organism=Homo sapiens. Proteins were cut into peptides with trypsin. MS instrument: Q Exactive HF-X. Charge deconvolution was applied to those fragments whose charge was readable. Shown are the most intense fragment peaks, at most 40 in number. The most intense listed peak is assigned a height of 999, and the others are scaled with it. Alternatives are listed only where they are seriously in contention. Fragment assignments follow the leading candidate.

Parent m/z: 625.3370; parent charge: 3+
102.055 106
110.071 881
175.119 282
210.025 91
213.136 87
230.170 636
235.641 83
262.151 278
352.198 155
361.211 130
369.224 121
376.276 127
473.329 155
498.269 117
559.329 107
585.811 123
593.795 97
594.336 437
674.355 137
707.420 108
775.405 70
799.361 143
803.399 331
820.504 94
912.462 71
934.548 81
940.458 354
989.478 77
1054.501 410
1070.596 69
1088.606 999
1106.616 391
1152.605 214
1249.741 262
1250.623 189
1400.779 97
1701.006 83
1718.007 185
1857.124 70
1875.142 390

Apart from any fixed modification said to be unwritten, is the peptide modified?
Yes. On the peptide: a TMT 6/10/11-plex tag on the N-terminus.

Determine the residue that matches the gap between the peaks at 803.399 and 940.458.
The gap amounts to 137.059; the matching residue is histidine (H) at residue mass 137.059.

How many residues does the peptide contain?
14 amino acid residues.

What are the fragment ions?
y1 +R	175.12
y3 +PP	369.22
y5 +PQ	594.34
y6 +L	707.42
y7 +L	820.50
y8 +N	934.55
b4	674.36
b5 +E	803.40
b6 +H	940.46
b7 +N	1054.50
y3-NH3	352.20
a5	775.41
a6	912.46
immonium E	102.06
immonium H	110.07
whole tag	230.17

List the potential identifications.
[TMT6plex]-EVSEEHNLLPQPPR, probability 0.99